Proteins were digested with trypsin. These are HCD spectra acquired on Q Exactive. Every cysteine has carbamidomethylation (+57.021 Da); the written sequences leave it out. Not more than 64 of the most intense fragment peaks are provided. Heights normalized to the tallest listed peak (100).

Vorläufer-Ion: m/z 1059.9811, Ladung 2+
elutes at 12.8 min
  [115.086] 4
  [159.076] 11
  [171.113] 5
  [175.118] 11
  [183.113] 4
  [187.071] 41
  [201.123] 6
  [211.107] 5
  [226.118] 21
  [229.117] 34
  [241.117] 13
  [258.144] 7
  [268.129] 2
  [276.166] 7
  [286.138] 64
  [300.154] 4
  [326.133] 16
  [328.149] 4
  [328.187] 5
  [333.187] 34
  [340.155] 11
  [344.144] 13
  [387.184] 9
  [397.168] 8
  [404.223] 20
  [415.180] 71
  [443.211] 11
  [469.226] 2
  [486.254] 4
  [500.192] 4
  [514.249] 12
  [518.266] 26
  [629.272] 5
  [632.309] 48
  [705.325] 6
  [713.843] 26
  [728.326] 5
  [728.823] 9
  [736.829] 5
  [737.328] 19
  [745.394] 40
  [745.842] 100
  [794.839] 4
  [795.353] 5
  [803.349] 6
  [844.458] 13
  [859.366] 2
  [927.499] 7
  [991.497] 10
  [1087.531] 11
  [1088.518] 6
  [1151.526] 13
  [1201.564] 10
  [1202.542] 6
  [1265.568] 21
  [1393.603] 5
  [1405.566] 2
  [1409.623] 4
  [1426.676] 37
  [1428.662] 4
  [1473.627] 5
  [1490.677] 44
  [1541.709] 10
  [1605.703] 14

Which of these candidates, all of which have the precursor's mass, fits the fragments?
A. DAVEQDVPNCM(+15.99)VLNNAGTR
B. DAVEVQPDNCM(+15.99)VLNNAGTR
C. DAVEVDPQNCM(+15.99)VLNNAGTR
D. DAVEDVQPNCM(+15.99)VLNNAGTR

It's C: DAVEVDPQNCM(+15.99)VLNNAGTR. Number of matched b and y ions: 14 for A, 17 for B, 20 for C and 17 for D.

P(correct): 99%
Peak identities: a(2) 159.076, int(AV) 171.113, y(1) 175.118, b(2) 187.071, int(VE-CO) 201.123, int(VE-H2O) 211.107, int(PQ) 226.118, int(VE) 229.117, a(3) 258.144, b(3)-H2O 268.129, y(2) 276.166, b(3) 286.138, int(AVE) 300.154, int(EVD-H2O) 326.133, int(VEV) 328.187, y(3) 333.187, int(EVD) 344.144, a(4) 387.184, b(4)-H2O 397.168, y(4) 404.223, b(4) 415.180, int(VEVD) 443.211, a(5) 486.254, int(PQNC) 500.192, b(5) 514.249, y(5) 518.266, b(6) 629.272, y(6) 632.309, y(13)-CH4SO++ 713.843, y(13)-NH3++ 737.328, y(7) 745.394, y(13)++ 745.842, y(14)-NH3++ 794.839, y(14)++ 803.349, y(8) 844.458, y(9)-CH4SO 927.499, y(9) 991.497, y(10)-CH4SO 1087.531, y(10) 1151.526, y(11)-CH4SO 1201.564, y(11) 1265.568, y(13)-CH4SO 1426.676, y(13) 1490.677, y(14)-CH4SO 1541.709, y(14) 1605.703